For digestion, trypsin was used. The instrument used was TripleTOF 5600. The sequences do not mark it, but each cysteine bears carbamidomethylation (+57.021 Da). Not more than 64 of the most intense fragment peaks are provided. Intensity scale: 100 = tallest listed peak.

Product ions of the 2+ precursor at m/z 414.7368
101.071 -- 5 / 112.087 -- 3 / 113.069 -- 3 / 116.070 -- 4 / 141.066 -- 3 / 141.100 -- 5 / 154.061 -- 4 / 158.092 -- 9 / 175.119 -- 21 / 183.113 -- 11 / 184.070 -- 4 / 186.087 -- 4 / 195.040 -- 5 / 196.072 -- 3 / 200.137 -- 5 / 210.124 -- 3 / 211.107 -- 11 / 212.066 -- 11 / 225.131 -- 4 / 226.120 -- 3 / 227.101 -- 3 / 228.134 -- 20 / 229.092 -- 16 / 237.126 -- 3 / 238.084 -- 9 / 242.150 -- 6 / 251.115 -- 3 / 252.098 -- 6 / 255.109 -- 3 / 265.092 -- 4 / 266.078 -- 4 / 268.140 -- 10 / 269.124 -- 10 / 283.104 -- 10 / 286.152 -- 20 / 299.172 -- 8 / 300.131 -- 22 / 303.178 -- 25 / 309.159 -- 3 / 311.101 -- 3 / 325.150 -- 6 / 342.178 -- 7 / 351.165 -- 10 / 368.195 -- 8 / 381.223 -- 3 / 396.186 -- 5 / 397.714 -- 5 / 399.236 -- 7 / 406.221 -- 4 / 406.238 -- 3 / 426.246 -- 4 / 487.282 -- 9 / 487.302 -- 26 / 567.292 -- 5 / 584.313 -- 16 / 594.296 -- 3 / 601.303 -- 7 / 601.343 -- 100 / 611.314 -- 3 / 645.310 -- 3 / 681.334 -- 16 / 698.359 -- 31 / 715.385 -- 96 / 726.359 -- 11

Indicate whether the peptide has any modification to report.
No, none.

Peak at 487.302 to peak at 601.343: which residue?
It works out to 114.041, which fits asparagine (N) (residue mass 114.043).

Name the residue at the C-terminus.
Arginine [R].

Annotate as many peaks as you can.
y_1+ +R	175.12
y_2+ +Q	303.18
y_4+ +AL	487.30
y_5+ +N	601.34
y_6+ +N	715.39
b_2+ +IN	228.13
b_3+ +N	342.18
y_1-NH3+	158.09
y_2-NH3+	286.15
y_3-NH3+	399.24
y_5-NH3+	584.31
y_6-NH3+	698.36
b_2-H2O+	210.12
b_2-NH3+	211.11
b_3-NH3+	325.15
b_4-NH3+	396.19
a_2+	200.14
parent-NH3++	406.22
internal NA	186.09
internal NN	229.09
internal LQ	242.15
internal NAL	299.17
internal NNA	300.13
immonium Q	101.07
immonium R-NH3	112.09

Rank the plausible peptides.
INNALQR
Estimated probability: 0.99